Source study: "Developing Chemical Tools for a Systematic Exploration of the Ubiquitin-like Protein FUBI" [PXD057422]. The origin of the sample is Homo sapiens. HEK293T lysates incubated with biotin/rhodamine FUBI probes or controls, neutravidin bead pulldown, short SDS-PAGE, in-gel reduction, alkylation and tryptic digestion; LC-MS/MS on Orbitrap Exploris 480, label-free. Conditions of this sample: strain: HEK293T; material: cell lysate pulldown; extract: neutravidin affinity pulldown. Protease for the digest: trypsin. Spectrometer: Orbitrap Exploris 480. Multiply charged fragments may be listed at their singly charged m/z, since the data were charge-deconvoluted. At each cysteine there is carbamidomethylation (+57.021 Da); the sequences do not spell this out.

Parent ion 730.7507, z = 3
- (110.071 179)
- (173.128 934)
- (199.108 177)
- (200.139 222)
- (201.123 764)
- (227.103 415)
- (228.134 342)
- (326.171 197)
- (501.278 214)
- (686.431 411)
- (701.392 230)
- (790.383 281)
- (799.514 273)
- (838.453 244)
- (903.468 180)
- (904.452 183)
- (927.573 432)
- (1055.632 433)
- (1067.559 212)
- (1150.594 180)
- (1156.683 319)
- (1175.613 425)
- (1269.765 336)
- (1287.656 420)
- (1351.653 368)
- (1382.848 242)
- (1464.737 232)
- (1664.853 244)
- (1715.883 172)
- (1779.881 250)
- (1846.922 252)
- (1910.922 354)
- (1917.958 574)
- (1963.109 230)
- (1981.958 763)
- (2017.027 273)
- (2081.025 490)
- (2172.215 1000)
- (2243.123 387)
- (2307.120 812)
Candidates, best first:
1. QVENSHLILTGAGALNKVLGR	0.90
Modifications: none
Monoisotopic mass: 2189.2280 Da
Share of listed intensity explained: 31%
Protein's organism: Homo sapiens
Neutral mass: 2189.230 Da
Cleavage: one end was not made by the enzyme
Order not shown by the fragments: Q1-V2, E3-L7, G11-A12, G13-A14, N16-R21
Fragment assignments: [(110.071, "imm H"), (200.139, "a2"), (228.134, "b2"), (686.431, "y6"), (790.383, "b7-H2O"), (799.514, "y7"), (903.468, "b8-H2O"), (904.452, "b8-NH3"), (927.573, "y9"), (1055.632, "y11"), (1156.683, "y12"), (1175.613, "b11-NH3"), (1269.765, "y13"), (1382.848, "y14"), (1963.109, "y19")]